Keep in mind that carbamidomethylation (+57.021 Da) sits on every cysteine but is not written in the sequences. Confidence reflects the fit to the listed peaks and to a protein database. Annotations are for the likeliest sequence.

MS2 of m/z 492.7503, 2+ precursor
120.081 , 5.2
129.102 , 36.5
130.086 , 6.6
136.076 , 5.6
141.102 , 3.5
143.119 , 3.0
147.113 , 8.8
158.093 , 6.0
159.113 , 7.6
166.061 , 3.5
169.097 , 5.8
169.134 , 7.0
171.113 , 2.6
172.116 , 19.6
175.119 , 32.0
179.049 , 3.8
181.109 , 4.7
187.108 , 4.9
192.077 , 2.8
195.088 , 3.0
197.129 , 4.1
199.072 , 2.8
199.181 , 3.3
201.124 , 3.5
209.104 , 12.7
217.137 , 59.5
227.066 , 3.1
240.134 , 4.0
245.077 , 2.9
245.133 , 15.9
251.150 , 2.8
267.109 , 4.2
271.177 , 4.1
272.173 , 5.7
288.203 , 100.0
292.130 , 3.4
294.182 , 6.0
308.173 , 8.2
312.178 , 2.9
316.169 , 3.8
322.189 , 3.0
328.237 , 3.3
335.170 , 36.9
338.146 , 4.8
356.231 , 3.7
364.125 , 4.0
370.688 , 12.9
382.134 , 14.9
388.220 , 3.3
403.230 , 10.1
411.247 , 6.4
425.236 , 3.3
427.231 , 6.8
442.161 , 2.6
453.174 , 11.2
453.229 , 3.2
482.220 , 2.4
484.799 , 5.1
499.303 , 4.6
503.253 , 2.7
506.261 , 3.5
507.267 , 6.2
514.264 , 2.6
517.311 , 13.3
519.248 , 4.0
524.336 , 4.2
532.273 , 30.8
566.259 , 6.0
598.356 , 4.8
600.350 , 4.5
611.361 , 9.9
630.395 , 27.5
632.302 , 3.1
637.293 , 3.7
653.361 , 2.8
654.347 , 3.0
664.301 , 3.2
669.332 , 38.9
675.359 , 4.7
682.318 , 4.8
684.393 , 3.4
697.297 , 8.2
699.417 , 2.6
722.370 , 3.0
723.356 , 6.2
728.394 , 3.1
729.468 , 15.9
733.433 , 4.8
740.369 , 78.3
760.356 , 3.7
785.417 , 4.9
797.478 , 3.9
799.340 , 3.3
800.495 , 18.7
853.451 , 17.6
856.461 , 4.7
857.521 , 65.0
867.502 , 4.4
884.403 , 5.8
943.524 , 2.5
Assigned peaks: 158.093 -> y1-NH3, 175.119 -> y1, 181.109 -> AH-CO internal, 209.104 -> AH internal, 217.137 -> a2, 227.066 -> ED-H2O internal, 245.077 -> ED internal, 245.133 -> b2, 267.109 -> HE internal, 271.177 -> y2-NH3, 288.203 -> y2, 316.169 -> b3, 322.189 -> LAH internal, 335.170 -> y5++, 338.146 -> AHE internal, 364.125 -> HED-H2O internal, 370.688 -> y6++, 382.134 -> HED internal, 403.230 -> y3, 425.236 -> a4, 427.231 -> y7++, 453.174 -> AHED internal, 453.229 -> b4, 514.264 -> y4-H2O, 532.273 -> y4, 669.332 -> y5, 697.297 -> b6, 740.369 -> y6, 853.451 -> y7
Leading candidate: MLAHEDLR
Confidence: 99%
Elemental formula: C41H69N13O13S
Monoisotopic mass: 983.4859 Da
Precursor error: +0.2 ppm
Backbone bonds with an ion: 7 of 7

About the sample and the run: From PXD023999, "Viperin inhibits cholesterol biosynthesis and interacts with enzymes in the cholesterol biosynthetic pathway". The sample originates from Homo sapiens. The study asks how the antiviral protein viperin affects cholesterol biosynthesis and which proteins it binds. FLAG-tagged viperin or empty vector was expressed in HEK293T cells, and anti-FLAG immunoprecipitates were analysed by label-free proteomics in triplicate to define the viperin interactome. Proteins were proteolysed with trypsin. Which instrument and fragmentation? Orbitrap Fusion and HCD.